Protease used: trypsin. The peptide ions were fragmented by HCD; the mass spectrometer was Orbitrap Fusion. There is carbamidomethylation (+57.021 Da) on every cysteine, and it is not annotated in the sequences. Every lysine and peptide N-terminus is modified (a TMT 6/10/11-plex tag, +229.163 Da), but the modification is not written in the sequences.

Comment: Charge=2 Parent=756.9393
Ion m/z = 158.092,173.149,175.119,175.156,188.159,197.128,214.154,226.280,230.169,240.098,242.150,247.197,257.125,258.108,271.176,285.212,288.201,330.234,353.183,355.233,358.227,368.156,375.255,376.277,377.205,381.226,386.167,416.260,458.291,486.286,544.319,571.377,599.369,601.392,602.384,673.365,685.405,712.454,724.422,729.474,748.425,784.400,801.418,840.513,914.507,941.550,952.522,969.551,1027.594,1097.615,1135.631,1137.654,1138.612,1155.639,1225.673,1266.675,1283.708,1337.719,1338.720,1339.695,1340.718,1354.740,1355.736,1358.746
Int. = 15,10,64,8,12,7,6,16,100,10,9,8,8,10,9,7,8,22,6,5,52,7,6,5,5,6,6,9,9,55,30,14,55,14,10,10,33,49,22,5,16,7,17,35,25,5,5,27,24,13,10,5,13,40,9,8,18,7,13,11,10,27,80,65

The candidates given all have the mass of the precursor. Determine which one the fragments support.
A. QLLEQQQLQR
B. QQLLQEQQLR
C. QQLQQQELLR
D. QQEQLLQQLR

B. b and y ions matched to peaks: 7 for A, 17 for B, 9 for C and 11 for D.

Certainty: confident
What each peak is:
* 158.09 = y1-17
* 175.12 = y1
* 214.15 = internal QL-28
* 230.17 = whole tag
* 240.10 = internal QE-18
* 242.15 = internal QL
* 257.13 = internal QQ
* 258.11 = internal QE
* 271.18 = y2-17
* 288.20 = y2
* 330.23 = a1
* 355.23 = internal QLL
* 358.23 = b1
* 368.16 = internal QEQ-18
* 386.17 = internal QEQ
* 416.26 = y3
* 458.29 = a2
* 486.29 = b2
* 544.32 = y4
* 571.38 = a3
* 599.37 = b3
* 673.37 = y5
* 712.45 = b4
* 748.43 = precursor-17^2+
* 784.40 = y6-17
* 801.42 = y6
* 840.51 = b5
* 914.51 = y7
* 952.52 = b6-17
* 969.55 = b6
* 1027.59 = y8
* 1097.62 = b7
* 1138.61 = y9-17
* 1155.64 = y9
* 1225.67 = b8